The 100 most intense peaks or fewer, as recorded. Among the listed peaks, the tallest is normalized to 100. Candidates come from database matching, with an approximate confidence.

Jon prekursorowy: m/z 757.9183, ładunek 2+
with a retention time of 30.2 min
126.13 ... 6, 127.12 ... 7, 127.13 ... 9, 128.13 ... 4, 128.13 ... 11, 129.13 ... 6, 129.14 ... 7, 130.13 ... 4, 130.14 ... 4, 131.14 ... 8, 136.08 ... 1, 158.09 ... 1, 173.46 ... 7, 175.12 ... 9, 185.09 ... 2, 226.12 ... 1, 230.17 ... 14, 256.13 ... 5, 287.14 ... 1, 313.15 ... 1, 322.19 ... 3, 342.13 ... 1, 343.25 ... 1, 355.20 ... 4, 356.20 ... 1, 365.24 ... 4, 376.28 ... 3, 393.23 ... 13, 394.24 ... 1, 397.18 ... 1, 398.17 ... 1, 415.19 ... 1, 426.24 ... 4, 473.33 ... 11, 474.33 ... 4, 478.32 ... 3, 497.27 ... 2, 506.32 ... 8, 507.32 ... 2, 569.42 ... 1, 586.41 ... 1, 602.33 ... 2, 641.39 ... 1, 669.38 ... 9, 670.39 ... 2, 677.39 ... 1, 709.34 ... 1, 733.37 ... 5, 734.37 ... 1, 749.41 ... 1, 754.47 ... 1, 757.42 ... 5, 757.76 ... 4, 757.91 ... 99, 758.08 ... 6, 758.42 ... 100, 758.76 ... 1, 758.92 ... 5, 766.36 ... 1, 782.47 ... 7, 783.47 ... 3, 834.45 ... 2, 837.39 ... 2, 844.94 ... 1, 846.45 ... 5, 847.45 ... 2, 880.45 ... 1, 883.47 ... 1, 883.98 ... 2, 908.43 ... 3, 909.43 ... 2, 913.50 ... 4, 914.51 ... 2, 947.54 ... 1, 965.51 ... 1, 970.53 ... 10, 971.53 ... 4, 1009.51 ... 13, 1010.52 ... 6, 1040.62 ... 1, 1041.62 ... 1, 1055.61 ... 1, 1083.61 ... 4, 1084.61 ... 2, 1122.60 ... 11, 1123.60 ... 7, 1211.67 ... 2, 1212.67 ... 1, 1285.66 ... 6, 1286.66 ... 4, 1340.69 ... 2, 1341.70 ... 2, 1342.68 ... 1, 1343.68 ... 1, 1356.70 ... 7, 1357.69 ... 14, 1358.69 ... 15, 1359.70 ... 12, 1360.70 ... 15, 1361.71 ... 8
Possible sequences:
  (+229.16)-YIYIMGIQER, probability 0.99
Mods: a TMT 6/10/11-plex tag on the N-terminus
Calculated monoisotopic mass: 1513.8166 Da
From protein: NAD-dependent malic enzyme, mitochondrial (ME2, P23368)
Protein's organism: Homo sapiens
Annotation:
  758.42 precursor^2 iso1
  757.91 precursor^2
  230.17 cleaved tag
  1009.51 y8
  393.23 b1
  1122.60 y9
  128.13 reporter
  970.53 b6
  175.12 y1
  127.13 reporter
  669.38 b3
  506.32 b2
  131.14 reporter
  782.47 b4
  129.14 reporter
  1123.60 y9 iso1
  127.12 reporter
  129.13 reporter
  1010.52 y8 iso1
  126.13 reporter
  758.92 precursor^2 iso2
  846.45 y7
  733.37 y6
  971.53 b6 iso1
  365.24 a1
  130.13 reporter
  913.50 b5
  130.14 reporter
  1083.61 b7
  128.13 reporter
  783.47 b4 iso1
  478.32 a2
  602.33 y5
  670.39 b3 iso1
  1084.61 b7 iso1
  1211.67 b8
  847.45 y7 iso1
  914.51 b5 iso1
  507.32 b2 iso1
  136.08 immonium Y
  415.19 y3-NH3
  734.37 y6 iso1
  754.47 a4
  158.09 y1-NH3
  749.41 precursor-NH3^2
  1212.67 b8 iso1
  394.24 b1 iso1
  641.39 a3
  1055.61 a7
  287.14 y2-NH3

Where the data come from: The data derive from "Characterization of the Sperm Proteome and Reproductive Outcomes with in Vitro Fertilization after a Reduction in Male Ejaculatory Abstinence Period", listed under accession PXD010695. Sample from Homo sapiens. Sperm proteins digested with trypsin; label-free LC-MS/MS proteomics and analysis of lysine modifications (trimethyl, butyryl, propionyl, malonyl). The sample: material: sperm from semen; clinical group: normal. The peptides come from proteins digested with trypsin. How were the spectra acquired? On Orbitrap Fusion, using HCD.